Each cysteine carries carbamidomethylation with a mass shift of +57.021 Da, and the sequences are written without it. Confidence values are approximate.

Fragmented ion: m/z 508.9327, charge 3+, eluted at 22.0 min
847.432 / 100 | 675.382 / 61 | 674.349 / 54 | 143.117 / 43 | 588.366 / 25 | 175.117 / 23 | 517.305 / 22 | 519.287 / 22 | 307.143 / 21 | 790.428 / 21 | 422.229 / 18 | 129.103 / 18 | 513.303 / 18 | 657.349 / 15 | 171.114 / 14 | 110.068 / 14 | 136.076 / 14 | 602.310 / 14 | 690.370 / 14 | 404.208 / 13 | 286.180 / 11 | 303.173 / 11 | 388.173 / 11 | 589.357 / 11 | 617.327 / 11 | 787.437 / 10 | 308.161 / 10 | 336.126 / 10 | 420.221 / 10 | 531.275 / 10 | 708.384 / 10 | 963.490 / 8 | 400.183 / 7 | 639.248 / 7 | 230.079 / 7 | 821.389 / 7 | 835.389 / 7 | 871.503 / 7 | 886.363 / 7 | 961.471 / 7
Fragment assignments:
175.117: y1 +R
303.173: y2 +Q
517.305: y4 +LT
675.382: y6 +SA
835.389: y7 +C
171.114: b2 +AV
690.370: b6
657.349: y6-18
143.117: a2
136.076: immonium Y
Proposed sequence: AVKYVECSALTQR [99%]
Modified residues: only the fixed ones
Calculated mass: 1523.7766 Da
Bond coverage: 6 of 12
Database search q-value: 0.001
Measured neutral mass: 1523.776 Da

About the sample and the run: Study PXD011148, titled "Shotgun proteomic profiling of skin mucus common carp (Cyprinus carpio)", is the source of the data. Organism(s): Cyprinus carpio. Experimental condition: material: skin mucus; treatment: non-exposed control; group: non-exposed control. Digested with trypsin. Acquisition was done on TripleTOF 5600.